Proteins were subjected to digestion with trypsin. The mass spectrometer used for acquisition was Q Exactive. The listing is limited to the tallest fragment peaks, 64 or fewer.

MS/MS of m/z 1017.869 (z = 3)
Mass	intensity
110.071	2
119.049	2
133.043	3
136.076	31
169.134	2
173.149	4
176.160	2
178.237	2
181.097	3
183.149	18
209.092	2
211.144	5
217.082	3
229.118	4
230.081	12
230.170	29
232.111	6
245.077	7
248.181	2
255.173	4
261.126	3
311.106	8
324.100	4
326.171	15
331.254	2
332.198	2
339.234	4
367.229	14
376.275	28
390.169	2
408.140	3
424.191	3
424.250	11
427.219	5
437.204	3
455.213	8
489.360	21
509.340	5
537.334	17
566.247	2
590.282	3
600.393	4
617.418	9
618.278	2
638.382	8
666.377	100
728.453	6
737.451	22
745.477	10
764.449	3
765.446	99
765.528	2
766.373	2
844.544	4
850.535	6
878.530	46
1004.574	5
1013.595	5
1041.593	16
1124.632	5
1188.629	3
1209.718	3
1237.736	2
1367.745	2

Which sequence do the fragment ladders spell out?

Given a precursor m/z of 1017.869 and a charge of 3+, the neutral mass equals 3050.585 Da.

y-ion series, C-terminus onward, starting at 19.018 (water plus a proton):
y1 376.275: +357.257 = K(+229.16)
y2 489.360: +113.085 = L/I
y3 617.418: +128.058 = Q
y4 745.477: +128.059 = Q
y5 844.544: +99.067 = V
y6 1004.574: +160.030 = C(+57.02)
Spacing between the final y ion and MH+: 2047.02 = a gap (residues unknown)

Starting from a proton (1.007), the b series reads from the N-terminus:
b1 367.229: +366.222 = H with the terminal +229.16
b2 424.250: +57.021 = G
b3 537.334: +113.084 = L/I
b4 666.377: +129.043 = E
b5 765.446: +99.069 = V
b6 878.530: +113.084 = L/I
b7 1041.593: +163.063 = Y
b8 1188.629: +147.036 = M(+15.99)

Between the cleavages of b 1188.629 and y 1004.574, by the precursor mass: 859.40 = a gap (residues unknown)

Reading, N- to C-terminus: [TMT6plex]-HGLEVLYM[Oxidation][859.40 Da]C[Carbamidomethyl]VQQLK[TMT6plex] (unresolved stretches are given as masses). L is written for L/I.

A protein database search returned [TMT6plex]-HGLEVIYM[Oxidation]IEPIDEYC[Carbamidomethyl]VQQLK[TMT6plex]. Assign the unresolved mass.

IEPIDEY weighs 859.396, for the gap of 859.40.
Total: 3050.586 Da calculated, 3050.585 Da from the precursor.

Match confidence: near certain
Peak identities: 110.071: Imm-H | 133.043: Imm-C(cam) | 136.076: Imm-Y | 183.149: int. PI-CO | 211.144: int. PI | 217.082: int. DE-CO | 229.118: int. EV | 230.170: cleaved tag | 245.077: int. DE | 261.126: int. M[Oxidation]I | 311.106: int. YM[Oxidation] | 324.100: int. YC[Carbamidomethyl] | 326.171: int. PID | 339.234: a1 | 367.229: b1 | 376.275: y1 | 390.169: int. M[Oxidation]IE | 408.140: int. DEY | 424.191: int. IYM[Oxidation] | 424.250: b2 | 455.213: int. EPID | 489.360: y2 | 509.340: a3 | 537.334: b3 | 600.393: y3-NH3 | 617.418: y3 | 618.278: int. PIDEY | 638.382: a4 | 666.377: b4 | 728.453: y4-NH3 | 737.451: a5 | 745.477: y4 | 765.446: b5 | 844.544: y5 | 850.535: a6 | 878.530: b6 | 1004.574: y6 | 1013.595: a7 | 1041.593: b7 | 1124.632: b8-CH4SO | 1188.629: b8